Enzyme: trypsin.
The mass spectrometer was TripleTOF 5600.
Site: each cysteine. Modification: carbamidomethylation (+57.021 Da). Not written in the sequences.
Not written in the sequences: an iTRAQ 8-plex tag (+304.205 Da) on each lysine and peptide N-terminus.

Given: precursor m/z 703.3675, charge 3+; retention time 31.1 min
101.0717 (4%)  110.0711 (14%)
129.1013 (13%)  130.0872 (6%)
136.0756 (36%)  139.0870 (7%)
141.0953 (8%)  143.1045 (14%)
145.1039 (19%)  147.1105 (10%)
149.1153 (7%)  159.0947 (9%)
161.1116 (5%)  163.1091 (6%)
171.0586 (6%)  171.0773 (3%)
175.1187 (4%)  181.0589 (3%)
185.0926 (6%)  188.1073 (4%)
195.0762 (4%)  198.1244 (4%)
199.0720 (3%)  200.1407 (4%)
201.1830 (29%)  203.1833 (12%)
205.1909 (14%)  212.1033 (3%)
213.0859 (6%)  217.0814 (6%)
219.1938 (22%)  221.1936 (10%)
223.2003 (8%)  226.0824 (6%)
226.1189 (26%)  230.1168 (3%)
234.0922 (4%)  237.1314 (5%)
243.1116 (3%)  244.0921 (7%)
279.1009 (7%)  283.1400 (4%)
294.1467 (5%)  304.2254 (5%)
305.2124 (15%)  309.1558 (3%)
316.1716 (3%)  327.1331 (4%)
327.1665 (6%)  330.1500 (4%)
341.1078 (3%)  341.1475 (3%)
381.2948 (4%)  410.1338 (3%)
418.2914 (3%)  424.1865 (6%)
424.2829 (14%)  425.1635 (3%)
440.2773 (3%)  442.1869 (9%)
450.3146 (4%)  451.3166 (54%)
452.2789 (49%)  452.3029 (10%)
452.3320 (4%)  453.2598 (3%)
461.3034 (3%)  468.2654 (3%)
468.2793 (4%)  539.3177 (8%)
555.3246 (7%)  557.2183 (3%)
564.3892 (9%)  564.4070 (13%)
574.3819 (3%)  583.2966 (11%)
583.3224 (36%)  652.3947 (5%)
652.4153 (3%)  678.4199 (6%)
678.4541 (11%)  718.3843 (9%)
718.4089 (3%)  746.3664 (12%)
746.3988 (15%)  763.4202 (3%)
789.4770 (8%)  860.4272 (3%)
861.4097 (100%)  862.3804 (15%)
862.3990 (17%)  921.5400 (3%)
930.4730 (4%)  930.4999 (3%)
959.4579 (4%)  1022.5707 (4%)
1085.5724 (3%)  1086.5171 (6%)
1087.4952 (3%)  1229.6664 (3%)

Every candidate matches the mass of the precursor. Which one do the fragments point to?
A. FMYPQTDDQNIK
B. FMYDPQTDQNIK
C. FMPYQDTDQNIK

Answer: B, FMYDPQTDQNIK. Ion types: b and y; matched: 7 for A, 10 for B and 8 for C.

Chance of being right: 99%
Ions assigned:
y1	451.3166
y2	564.4070
y3	678.4541
y5	921.5400
y6	1022.5707
b1	452.2789
b2	583.3224
b3	746.3988
b4	861.4097
b6	1086.5171
y4-NH3	789.4770
y8-H2O	1229.6664
a1	424.2829
a2	555.3246
a3	718.3843
internal-PQT-H2O	309.1558
internal-PQT	327.1665
internal-DPQ	341.1475
Q immonium	101.0717
Y immonium	136.0756
cleaved tag	305.2124